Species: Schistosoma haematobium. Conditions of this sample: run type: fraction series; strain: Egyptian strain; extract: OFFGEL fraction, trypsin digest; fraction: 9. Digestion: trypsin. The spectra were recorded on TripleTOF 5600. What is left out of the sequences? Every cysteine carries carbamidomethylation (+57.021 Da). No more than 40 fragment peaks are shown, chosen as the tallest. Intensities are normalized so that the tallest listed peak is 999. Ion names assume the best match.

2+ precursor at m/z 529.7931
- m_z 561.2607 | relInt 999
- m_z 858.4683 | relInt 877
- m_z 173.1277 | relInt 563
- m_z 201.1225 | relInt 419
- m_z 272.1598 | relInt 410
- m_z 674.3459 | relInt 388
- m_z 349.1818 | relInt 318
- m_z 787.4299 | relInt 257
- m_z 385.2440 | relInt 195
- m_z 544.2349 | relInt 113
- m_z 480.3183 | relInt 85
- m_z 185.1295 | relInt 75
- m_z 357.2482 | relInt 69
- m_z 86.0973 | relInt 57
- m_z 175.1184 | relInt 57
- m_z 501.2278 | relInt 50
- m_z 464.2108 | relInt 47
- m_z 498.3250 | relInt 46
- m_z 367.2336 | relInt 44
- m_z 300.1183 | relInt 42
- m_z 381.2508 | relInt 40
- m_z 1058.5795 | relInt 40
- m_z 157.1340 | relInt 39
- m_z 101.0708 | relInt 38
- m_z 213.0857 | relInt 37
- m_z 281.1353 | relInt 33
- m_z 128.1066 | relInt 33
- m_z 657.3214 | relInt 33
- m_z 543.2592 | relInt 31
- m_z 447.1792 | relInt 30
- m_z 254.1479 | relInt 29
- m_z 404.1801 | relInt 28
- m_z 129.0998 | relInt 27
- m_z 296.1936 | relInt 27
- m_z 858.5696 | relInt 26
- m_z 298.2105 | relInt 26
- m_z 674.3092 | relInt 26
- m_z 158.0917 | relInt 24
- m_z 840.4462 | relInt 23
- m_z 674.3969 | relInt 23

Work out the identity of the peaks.
mz,ion
175.1184,y1+ +R
349.1818,y3+ +SS
464.2108,y4+ +D
561.2607,y5+ +P
281.1353,y5++
674.3459,y6+ +L
787.4299,y7+ +L
858.4683,y8+ +A
201.1225,b2+ +TV
272.1598,b3+ +A
385.2440,b4+ +L
498.3250,b5+ +L
158.0917,y1-NH3+
447.1792,y4-NH3+
544.2349,y5-NH3+
657.3214,y6-NH3+
254.1479,b3-H2O+
367.2336,b4-H2O+
480.3183,b5-H2O+
173.1277,a2+
357.2482,a4+
1058.5795,parent+
157.1340,int AL-CO
185.1295,int AL
213.0857,int PD
298.2105,int ALL
300.1183,int PDS
86.0973,L/I immonium

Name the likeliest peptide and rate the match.
1. TVALLPDSSR: 0.99

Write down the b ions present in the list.
b2, b3, b4 and b5.

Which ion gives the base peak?
The ion observed at m/z 561.2607 is y5+. It represents the last 5 residues (PDSSR), charge 1+.